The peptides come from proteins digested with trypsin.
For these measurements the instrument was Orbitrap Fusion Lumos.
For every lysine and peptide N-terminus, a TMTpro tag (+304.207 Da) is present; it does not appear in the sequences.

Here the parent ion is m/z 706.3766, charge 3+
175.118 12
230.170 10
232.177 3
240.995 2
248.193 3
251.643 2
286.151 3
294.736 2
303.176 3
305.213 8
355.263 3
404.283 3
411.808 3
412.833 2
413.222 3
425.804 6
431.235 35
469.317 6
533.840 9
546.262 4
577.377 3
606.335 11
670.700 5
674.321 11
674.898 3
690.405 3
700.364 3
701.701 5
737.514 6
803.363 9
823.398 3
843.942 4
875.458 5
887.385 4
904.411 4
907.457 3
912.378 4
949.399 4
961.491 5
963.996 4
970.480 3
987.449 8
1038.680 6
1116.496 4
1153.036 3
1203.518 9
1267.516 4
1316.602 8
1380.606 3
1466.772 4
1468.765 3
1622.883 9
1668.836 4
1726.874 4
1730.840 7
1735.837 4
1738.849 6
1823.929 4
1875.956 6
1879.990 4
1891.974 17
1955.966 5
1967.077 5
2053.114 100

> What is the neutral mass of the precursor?
Result 2116.108 Da; calc: (m/z − 1.00728) × 3.

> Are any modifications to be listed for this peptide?
Yes. What should be reported: oxidation on M5.

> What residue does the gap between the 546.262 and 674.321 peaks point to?
The separation is 128.059, consistent with glutamine (Q) at residue mass 128.059.

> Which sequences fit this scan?
KLSEM[Oxidation]TEQDQQR
Assignment confidence: 0.99
Alternatives: none

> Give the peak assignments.
175.118 is y1, 303.176 is y2, 431.235 is y3, 546.262 is y4, 674.321 is y5, 803.363 is y6, 904.411 is y7, 1267.516 is y10, 1380.606 is y11, 737.514 is b1, 425.804 is b2(2+), 469.317 is b3(2+), 533.840 is b4(2+), 843.942 is b9(2+), 286.151 is y2-NH3, 413.222 is y3-H2O, 887.385 is y7-NH3, 987.449 is y8-CH4SO, 1116.496 is y9-CH4SO, 1203.518 is y10-CH4SO, 1316.602 is y11-CH4SO, 1622.883 is b9-CH4SO, 305.213 is whole tag